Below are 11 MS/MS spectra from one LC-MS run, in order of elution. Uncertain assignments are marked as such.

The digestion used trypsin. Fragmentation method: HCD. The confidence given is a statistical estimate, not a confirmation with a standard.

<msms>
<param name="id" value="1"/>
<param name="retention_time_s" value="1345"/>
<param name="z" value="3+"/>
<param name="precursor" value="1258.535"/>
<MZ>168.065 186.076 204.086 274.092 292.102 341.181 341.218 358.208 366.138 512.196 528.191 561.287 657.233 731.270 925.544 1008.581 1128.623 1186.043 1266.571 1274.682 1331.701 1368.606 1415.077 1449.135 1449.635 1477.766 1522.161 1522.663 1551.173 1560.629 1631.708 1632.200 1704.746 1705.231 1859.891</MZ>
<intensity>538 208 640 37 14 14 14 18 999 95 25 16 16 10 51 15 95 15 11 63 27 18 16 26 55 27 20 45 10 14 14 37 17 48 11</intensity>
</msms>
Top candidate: LLNINPNK with an N-glycan of about 2848 Da, composition not settled
Reliability: 90%
Neutral mass: 3772.583 Da
Labelled peaks: HexNAc-2H2O (168.065), HexNAc-H2O (186.076), HexNAc (204.086), y3-17 (341.181), b3 (341.218), y3 (358.208), HexHexNAc (366.138), HexHexNAcFuc (512.196), Hex2HexNAc (528.191), Y0 (925.544), Y1 (1128.623), Y1+Fuc (1274.682), Y2 (1331.701), Y2+Fuc (1477.766)

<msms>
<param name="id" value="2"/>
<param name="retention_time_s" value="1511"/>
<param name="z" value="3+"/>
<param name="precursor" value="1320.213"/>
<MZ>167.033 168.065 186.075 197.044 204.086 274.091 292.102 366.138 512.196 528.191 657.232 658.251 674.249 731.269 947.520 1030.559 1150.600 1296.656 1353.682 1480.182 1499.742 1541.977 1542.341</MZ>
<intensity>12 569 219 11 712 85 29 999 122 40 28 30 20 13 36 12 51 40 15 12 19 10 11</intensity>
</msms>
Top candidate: none found
Neutral mass: 3957.617 Da

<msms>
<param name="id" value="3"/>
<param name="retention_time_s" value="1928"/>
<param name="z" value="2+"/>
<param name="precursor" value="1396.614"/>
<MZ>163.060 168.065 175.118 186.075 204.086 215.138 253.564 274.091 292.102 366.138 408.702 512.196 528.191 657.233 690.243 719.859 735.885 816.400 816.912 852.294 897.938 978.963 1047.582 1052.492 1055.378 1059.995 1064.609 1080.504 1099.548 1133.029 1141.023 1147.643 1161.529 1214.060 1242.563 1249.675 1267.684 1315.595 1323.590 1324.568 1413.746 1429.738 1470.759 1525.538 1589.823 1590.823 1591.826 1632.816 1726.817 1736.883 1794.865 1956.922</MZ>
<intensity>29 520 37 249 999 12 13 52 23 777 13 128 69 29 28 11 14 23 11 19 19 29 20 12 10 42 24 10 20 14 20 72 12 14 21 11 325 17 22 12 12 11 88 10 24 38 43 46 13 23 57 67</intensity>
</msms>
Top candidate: TLTLFNVTR with an N-glycan of about 1728 Da, composition not settled
Reliability: 90%
Neutral mass: 2791.213 Da
Labelled peaks: HexNAc-2H2O (168.065), y1 (175.118), HexNAc-H2O (186.075), HexNAc (204.086), b2 (215.138), HexHexNAc (366.138), HexHexNAcFuc (512.196), Hex2HexNAc (528.191), Y2^2 (735.885), Y3^2 (816.912), Y4^2 (897.938), Y5^2 (978.963), Y0 (1064.609), Y1 (1267.684), Y1+Fuc (1413.746), Y2 (1470.759), Y3 (1632.816), Y4 (1794.865), Y5 (1956.922)

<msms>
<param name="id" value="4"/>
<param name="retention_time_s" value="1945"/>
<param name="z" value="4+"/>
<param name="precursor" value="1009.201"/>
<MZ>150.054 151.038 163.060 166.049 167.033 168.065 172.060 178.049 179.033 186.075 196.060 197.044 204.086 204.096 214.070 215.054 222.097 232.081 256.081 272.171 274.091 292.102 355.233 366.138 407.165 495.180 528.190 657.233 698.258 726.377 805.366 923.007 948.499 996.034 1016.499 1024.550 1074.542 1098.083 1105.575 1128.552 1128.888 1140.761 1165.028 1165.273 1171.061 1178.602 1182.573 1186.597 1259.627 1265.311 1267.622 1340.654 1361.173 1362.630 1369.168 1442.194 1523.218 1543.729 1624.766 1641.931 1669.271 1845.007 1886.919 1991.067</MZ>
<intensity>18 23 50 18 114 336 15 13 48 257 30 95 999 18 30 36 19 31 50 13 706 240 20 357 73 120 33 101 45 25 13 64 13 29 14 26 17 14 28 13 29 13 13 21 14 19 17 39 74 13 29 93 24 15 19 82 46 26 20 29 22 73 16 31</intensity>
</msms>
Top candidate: unassigned
Neutral mass: 4032.775 Da

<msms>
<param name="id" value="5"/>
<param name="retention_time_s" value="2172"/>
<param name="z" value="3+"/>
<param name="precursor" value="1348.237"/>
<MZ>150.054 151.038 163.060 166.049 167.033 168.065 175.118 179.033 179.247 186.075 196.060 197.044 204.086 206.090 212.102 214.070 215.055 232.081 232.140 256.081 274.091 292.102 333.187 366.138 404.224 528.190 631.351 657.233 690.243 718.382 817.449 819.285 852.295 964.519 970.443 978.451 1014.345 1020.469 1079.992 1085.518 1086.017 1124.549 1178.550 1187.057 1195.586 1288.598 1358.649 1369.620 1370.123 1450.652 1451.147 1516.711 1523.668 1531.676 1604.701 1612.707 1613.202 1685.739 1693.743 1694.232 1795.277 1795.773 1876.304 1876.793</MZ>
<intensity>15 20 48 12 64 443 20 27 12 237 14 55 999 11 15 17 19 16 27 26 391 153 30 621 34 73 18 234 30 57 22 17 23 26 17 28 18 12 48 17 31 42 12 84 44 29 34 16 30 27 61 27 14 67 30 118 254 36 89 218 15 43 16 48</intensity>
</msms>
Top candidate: ITPNNN[+1872.6505]GTYAC[+57.0215]FVSNLATGR
Reliability: 90%
Chemical formula: C163H260N32O84S
Share of listed intensity explained: 74%
Neutral mass: 4041.689 Da
Residues whose order the peaks leave open: I1-T2, P3-N6, G7-T8, N15-L16
Labelled peaks: HexNAc-2H2O (168.065), y1 (175.118), HexNAc-H2O (186.075), HexNAc (204.086), internal PN (212.102), y2 (232.140), NeuAc-H2O (274.091), NeuAc (292.102), y3 (333.187), HexHexNAc (366.138), y4 (404.224), Hex2HexNAc (528.190), y6 (631.351), HexHexNAcNeuAc (657.233), y7 (718.382), y8 (817.449), y9 (964.519), y18^2 (978.451), y19-17^2 (1020.469), Y0^2 (1085.518), Y0^2 13C (1086.017), y10 (1124.549), y11-17 (1178.550), Y1^2 (1187.057), y11 (1195.586), Y2^2 (1288.598), y12 (1358.649), Y3^2 (1369.620), Y3^2 13C (1370.123), Y4^2 (1450.652), Y4^2 13C (1451.147), y14 (1516.711), Y5^2 (1531.676)

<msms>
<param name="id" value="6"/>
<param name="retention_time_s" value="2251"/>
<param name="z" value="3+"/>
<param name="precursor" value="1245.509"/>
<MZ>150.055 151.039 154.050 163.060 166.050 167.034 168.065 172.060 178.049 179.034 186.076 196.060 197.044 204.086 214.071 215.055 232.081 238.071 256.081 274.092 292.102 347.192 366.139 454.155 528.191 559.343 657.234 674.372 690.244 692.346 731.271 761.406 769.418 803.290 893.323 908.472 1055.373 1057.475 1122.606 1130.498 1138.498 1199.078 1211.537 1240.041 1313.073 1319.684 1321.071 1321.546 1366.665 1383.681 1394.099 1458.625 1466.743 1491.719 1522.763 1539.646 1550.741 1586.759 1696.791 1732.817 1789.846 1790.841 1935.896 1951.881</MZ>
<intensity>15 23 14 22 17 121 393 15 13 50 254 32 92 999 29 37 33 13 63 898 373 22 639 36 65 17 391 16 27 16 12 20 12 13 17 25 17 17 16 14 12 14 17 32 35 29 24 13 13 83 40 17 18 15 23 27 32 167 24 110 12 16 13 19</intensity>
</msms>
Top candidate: N[+2350.8304]M[+15.9949]TLFSDLVAEK
Reliability: 90%
Chemical formula: C150H244N20O86S
Share of listed intensity explained: 81%
Neutral mass: 3733.505 Da
Residues whose order the peaks leave open: N1-M2, T3-L4, L8-V9, A10-K12
Labelled peaks: HexNAc-2H2O (168.065), HexNAc-H2O (186.076), HexNAc (204.086), NeuAc-H2O (274.092), NeuAc (292.102), y3 (347.192), HexHexNAc (366.139), Hex2HexNAc (528.191), y5 (559.343), HexHexNAcNeuAc (657.234), y6 (674.372), Y0^2 (692.346), y7 (761.406), y8 (908.472), Y4^2 (1057.475), y10 (1122.606), Y5^2 (1138.498), Y0 (1383.681), Y1 (1586.759), Y1+Fuc (1732.817), Y2 (1789.846), Y2 13C (1790.841), Y2+Fuc (1935.896), Y3 (1951.881)

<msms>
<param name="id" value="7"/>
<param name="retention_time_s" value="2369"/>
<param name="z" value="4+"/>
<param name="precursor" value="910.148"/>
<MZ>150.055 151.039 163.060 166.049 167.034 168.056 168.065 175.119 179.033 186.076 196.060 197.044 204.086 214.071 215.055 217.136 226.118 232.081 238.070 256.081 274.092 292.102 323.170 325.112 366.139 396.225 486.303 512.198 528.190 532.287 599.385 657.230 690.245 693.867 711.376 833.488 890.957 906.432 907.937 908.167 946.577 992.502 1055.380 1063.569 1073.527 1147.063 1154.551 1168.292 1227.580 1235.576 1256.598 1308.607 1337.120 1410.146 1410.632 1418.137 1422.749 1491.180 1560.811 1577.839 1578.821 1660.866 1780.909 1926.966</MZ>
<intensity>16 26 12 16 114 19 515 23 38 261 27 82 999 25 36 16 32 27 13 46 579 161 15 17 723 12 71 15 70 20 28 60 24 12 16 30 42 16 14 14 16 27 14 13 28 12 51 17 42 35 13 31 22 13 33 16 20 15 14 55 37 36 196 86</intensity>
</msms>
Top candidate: MIEN[+2059.7349]GSLSFLPTLR
Reliability: 90%
Chemical formula: C149H245N23O78S
Share of listed intensity explained: 80%
Neutral mass: 3636.563 Da
Residues whose order the peaks leave open: M1-S6, S8-F9, P11-L13
Labelled peaks: HexNAc-2H2O (168.065), y1 (175.119), HexNAc-H2O (186.076), HexNAc (204.086), a2 (217.136), NeuAc-H2O (274.092), NeuAc (292.102), HexHexNAc (366.139), y4 (486.303), HexHexNAcFuc (512.198), Hex2HexNAc (528.190), y5 (599.385), HexHexNAcNeuAc (657.230), y7 (833.488), Y1^2 (890.957), y8 (946.577), Y2^2 (992.502), Y3^2 (1073.527), Y4^2 (1154.551), Y5^2 (1235.576), Y0 (1577.839), Y1 (1780.909), Y1+Fuc (1926.966)

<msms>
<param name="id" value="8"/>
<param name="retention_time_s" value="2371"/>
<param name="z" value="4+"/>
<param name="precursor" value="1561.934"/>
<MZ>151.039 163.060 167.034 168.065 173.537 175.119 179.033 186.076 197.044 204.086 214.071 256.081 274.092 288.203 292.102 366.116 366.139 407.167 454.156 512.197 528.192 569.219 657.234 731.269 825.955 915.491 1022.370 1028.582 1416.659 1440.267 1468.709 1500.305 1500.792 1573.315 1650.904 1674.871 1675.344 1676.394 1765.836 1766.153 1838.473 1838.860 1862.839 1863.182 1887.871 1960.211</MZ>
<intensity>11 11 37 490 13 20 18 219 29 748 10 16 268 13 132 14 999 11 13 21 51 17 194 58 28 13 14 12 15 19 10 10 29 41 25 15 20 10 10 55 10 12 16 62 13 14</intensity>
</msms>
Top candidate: not identified
Neutral mass: 6243.707 Da

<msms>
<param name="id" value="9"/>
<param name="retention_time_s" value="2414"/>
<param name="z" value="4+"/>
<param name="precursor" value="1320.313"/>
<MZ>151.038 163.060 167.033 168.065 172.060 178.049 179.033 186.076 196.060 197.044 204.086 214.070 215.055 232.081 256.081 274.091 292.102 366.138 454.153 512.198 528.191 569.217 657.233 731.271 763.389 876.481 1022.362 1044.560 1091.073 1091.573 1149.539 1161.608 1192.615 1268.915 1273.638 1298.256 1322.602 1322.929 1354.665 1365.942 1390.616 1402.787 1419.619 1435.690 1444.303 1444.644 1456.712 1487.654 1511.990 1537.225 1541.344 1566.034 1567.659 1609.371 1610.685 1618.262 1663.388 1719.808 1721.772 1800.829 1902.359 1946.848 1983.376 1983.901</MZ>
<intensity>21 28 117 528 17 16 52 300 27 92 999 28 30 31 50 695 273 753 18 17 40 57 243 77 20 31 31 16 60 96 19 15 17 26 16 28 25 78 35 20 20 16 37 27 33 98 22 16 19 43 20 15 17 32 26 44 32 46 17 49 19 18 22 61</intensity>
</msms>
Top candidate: unassigned
Neutral mass: 5277.223 Da

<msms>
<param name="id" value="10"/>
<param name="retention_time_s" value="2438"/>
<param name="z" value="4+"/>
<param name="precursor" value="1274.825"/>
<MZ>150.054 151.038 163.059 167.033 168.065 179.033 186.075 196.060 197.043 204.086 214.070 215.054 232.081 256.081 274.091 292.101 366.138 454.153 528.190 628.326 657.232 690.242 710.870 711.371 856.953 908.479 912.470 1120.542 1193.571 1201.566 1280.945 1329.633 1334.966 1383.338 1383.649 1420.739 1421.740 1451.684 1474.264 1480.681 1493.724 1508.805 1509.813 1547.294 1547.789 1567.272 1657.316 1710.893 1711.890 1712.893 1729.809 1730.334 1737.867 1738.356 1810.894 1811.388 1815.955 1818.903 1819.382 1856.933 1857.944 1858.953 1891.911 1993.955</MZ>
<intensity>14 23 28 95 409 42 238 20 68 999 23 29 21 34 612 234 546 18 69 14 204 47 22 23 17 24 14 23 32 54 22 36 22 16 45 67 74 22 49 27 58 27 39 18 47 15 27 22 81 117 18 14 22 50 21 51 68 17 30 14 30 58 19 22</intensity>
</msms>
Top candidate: unknown
Neutral mass: 5095.271 Da

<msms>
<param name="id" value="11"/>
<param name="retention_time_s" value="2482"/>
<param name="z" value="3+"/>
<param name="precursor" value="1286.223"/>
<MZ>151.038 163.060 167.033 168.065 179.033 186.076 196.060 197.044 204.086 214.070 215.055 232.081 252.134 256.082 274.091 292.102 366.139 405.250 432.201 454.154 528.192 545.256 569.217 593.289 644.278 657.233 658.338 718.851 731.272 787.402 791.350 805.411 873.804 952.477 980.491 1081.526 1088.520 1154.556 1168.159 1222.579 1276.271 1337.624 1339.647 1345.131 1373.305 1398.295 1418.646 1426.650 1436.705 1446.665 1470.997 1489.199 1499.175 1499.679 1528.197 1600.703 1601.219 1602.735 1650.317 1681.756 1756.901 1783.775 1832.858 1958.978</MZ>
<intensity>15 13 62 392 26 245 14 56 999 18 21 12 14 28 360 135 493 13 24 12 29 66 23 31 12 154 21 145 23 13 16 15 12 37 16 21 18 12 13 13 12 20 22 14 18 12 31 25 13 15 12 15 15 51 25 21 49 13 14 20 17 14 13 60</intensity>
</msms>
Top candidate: YLGN[+2100.7615]ATAIFFLPDEGK
Reliability: 90%
Chemical formula: C164H254N24O81
Share of listed intensity explained: 73%
Neutral mass: 3855.647 Da
Residues whose order the peaks leave open: Y1-I8, P12-K16
Labelled peaks: HexNAc-2H2O (168.065), HexNAc-H2O (186.076), HexNAc (204.086), NeuAc-H2O (274.091), NeuAc (292.102), HexHexNAc (366.139), Hex2HexNAc (528.192), y5 (545.256), HexHexNAcNeuAc (657.233), y6 (658.338), b8-17 (787.402), y7 (805.411), y8 (952.477), b10-17 (1081.526), Y2+Fuc^2 (1154.556), Y1 (1958.978)